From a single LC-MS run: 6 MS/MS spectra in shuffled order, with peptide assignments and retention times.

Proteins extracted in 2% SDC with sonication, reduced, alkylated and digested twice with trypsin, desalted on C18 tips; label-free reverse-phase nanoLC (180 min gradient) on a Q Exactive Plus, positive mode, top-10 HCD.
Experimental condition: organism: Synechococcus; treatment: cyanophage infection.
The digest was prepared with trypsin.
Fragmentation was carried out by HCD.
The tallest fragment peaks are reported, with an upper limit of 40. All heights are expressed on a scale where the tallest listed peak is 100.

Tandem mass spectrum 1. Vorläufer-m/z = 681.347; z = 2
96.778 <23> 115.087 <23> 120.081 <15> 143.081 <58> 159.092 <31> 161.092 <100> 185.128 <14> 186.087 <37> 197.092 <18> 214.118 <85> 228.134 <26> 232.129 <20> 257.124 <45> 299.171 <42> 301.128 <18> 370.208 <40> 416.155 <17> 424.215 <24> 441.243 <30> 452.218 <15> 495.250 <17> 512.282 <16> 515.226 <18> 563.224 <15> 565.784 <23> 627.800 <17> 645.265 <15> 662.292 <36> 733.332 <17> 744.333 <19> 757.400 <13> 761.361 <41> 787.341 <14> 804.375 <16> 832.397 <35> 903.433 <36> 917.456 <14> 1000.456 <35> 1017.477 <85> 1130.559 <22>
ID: VNWDFVAANLAAA [confident, 99%]
Ions assigned:
imm(F)	120.081
y2-18	143.081
imm(W)	159.092
y2	161.092
internal-LA	185.128
internal-AN	186.087
b2-17	197.092
b2	214.118
internal-NL	228.134
y3	232.129
internal-AAN	257.124
internal-ANL	299.171
internal-NW	301.128
internal-AANL	370.208
internal-NWD	416.155
b4	515.226
internal-NWDF	563.224
b5-17	645.265
b5	662.292
b6-17	744.333
b6	761.361
b7	832.397
b8	903.433
b9-17	1000.456
b9	1017.477
b10	1130.559
Recorded at 222.3 min

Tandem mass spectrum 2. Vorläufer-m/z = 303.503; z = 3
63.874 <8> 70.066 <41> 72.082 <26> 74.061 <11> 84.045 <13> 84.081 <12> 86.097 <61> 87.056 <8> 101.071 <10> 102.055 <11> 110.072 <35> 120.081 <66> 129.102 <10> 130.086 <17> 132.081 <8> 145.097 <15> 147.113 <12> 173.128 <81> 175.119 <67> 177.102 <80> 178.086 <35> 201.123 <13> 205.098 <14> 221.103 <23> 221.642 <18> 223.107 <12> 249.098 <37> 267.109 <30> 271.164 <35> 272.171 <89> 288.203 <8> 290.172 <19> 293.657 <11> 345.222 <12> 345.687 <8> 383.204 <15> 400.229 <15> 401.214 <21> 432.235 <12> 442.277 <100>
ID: SLEHPAVR [confident, 99%]
Ions assigned:
imm(P)	70.066
imm(V)	72.082
imm(E-18)	84.045
imm(L/I)	86.097
imm(E)	102.055
imm(H)	110.072
a2	173.128
y1	175.119
b2	201.123
y4^2+	221.642
internal-EH-18	249.098
internal-EH	267.109
y5^2+	290.172
y3	345.222
y6-18^2+	345.687
y4	442.277
Recorded at 51.3 min

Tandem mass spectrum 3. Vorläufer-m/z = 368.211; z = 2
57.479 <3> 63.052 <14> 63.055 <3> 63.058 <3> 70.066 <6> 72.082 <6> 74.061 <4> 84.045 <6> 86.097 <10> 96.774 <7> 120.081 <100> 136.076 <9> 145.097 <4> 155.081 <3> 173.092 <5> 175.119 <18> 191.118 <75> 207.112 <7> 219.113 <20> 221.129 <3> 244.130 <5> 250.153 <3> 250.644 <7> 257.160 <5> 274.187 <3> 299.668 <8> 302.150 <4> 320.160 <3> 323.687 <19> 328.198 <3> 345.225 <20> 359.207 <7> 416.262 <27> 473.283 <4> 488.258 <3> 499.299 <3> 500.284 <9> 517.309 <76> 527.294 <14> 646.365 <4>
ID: AFTAAVR [confident, 99%]
Ions assigned:
imm(V)	72.082
imm(T)	74.061
imm(F)	120.081
internal-TA-28	145.097
internal-TA-18	155.081
internal-TA	173.092
y1	175.119
a2	191.118
b2	219.113
internal-TAA	244.130
y5-18^2+	250.153
y5-17^2+	250.644
y2-17	257.160
y2	274.187
b3-18	302.150
b3	320.160
y6-18^2+	323.687
y3-17	328.198
y3	345.225
precursor-18^2+	359.207
y4	416.262
y5-18	499.299
y5-17	500.284
y5	517.309
y6-18	646.365
Recorded at 63.4 min

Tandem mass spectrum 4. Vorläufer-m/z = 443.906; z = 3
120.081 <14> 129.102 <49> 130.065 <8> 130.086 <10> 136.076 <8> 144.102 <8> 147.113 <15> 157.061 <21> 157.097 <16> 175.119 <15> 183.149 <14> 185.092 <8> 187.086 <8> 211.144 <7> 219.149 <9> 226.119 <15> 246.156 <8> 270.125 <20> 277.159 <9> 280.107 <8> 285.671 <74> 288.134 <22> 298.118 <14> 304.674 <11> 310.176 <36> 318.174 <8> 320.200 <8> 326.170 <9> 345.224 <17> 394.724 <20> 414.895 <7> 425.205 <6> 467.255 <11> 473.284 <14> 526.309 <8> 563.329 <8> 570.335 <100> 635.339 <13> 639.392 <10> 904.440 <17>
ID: SPIKPGDPIDYK [confident, 99%]
Ions assigned:
y1-18	129.102
y1-17	130.086
imm(Y)	136.076
y1	147.113
a2	157.097
b2	185.092
y2	310.176
y5^2+	318.174
internal-DPI	326.170
y11^3+	414.895
y3	425.205
y5	635.339
y8	904.440
Recorded at 90.9 min

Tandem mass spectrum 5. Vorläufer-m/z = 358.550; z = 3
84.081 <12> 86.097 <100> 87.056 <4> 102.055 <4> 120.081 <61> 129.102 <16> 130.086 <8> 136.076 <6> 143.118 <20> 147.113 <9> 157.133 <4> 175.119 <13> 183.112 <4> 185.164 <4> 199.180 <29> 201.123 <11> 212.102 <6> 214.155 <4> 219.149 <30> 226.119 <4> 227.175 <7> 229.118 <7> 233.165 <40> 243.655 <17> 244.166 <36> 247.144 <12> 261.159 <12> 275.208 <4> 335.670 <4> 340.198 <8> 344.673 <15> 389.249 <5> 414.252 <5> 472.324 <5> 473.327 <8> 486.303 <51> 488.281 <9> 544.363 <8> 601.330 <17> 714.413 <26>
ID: VFIIDPNKK [confident, 99%]
Ions assigned:
imm(K-17)	84.081
imm(L/I)	86.097
imm(N)	87.056
imm(F)	120.081
y1-18	129.102
y1-17	130.086
y1	147.113
internal-II-28	199.180
internal-ID-28	201.123
internal-PN	212.102
a2	219.149
internal-II	227.175
internal-ID	229.118
internal-FI-28	233.165
y4^2+	243.655
b2	247.144
internal-FI	261.159
y2	275.208
internal-PNK	340.198
y3	389.249
y7^2+	414.252
y4	486.303
y5	601.330
y6	714.413
Recorded at 93.4 min

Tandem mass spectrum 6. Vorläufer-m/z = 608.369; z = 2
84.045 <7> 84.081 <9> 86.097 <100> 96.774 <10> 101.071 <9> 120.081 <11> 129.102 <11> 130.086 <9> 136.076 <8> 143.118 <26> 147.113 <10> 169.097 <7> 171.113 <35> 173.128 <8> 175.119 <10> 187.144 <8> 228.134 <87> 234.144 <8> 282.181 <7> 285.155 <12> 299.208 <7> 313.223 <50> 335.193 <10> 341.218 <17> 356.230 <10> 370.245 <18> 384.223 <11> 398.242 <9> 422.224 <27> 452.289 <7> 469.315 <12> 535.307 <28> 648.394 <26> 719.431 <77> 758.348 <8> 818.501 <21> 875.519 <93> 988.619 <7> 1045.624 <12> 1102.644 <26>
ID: LGGLGVAIISTSK [confident, 99%]
Ions assigned:
imm(K-17)	84.081
imm(L/I)	86.097
y1-18	129.102
y1-17	130.086
a2	143.118
y1	147.113
b2	171.113
b3	228.134
y2	234.144
internal-GGLG	285.155
a4	313.223
y3	335.193
b4	341.218
a5	370.245
b5	398.242
y4	422.224
y5	535.307
y6	648.394
y7	719.431
y8	818.501
y9	875.519
y11	1045.624
y12	1102.644
Recorded at 144.0 min